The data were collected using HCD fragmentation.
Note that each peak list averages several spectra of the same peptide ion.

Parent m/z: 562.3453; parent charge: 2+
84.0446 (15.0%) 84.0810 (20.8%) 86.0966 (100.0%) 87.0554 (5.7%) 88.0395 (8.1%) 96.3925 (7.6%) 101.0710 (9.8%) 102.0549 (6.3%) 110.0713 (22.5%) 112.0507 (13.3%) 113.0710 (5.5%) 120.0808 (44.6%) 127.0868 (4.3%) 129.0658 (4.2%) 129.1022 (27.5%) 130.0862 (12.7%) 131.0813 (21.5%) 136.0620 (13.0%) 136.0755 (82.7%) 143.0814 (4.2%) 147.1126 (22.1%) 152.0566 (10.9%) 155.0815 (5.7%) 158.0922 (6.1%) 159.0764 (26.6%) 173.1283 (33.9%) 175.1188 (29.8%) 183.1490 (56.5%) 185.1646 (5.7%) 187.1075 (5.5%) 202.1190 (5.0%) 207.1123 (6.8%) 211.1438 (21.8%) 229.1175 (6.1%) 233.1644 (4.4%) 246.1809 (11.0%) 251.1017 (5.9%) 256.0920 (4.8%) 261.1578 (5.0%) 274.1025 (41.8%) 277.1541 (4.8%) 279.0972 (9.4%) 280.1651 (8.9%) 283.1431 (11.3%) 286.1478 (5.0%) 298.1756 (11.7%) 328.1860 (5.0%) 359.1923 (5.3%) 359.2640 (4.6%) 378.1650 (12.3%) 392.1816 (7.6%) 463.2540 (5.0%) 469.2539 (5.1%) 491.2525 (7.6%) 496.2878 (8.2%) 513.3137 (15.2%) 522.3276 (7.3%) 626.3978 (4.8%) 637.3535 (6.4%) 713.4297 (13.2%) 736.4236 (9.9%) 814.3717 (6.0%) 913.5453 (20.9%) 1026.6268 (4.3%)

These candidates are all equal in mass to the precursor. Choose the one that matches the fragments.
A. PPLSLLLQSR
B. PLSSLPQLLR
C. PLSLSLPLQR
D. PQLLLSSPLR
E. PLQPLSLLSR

C, PLSLSLPLQR. Matched b and y ion counts: 2 for A, 6 for B, 8 for C, 3 for D and 4 for E.

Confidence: 0.99
Peak assignments: y1 (175.1188), y4 (513.3137), y5 (626.3978), y6 (713.4297), y8 (913.5453), y9 (1026.6268), b2 (211.1438), b3 (298.1756), y1-NH3 (158.0922), y2-NH3 (286.1478), y4-NH3 (496.2878), b3-H2O (280.1651), a2 (183.1490), immonium Q-NH3 (84.0446), immonium L/I (86.0966), immonium Q (101.0710)